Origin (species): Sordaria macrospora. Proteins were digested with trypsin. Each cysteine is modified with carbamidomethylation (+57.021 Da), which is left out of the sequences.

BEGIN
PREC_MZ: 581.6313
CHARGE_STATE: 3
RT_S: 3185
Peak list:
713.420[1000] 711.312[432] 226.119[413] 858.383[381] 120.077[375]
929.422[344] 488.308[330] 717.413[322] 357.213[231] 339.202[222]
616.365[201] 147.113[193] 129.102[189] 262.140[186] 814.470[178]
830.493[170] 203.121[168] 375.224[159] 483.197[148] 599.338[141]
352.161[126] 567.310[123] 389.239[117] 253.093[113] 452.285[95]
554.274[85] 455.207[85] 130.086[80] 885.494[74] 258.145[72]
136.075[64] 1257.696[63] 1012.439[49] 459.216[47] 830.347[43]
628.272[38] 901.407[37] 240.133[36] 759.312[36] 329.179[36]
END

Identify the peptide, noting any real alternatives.
MVDHVEFATPQIIDK
Probability correct: 0.99

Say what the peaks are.
129.102,y1-18
130.086,y1-17
147.113,y1
203.121,a2
226.119,internal-PQ
253.093,internal-DH
262.140,y2
339.202,internal-PQI
352.161,internal-VDH
357.213,y6(2+)
375.224,y3
452.285,internal-PQII
455.207,a4
483.197,b4
488.308,y4
567.310,internal-PQIID
599.338,y5-17
616.365,y5
711.312,b6
713.420,y6
814.470,y7
858.383,b7
929.422,b8